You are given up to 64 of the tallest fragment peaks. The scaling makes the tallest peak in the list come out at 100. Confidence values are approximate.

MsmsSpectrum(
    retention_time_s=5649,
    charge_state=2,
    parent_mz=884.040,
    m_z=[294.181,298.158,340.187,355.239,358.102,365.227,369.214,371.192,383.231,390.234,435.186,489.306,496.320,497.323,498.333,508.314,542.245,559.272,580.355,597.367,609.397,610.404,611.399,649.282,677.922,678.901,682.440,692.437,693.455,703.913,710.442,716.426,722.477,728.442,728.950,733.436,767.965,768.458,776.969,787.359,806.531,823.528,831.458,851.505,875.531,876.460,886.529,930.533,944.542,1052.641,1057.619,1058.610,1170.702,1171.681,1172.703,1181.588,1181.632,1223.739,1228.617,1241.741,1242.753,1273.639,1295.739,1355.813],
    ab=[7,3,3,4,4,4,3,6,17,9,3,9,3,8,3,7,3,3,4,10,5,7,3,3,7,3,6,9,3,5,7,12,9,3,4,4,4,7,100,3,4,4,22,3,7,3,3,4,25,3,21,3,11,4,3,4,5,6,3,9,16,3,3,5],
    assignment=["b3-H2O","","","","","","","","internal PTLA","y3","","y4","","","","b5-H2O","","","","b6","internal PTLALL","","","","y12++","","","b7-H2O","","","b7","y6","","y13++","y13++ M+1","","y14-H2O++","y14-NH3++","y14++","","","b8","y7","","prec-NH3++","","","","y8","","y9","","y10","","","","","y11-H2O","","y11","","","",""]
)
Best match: TIPTLALLIDNIVKDK (tentative) or TLPTIALLIDNIVKDK (tentative)
Leucine and isoleucine cannot be told apart here.
Precursor neutral mass: 1766.065 Da

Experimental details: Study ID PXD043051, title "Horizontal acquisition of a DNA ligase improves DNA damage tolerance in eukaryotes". organism=Adineta vaga. Conditions of this sample: material: whole animal soluble protein extract. The proteins were cleaved with trypsin. Tandem mass spectra were obtained on timsTOF Pro.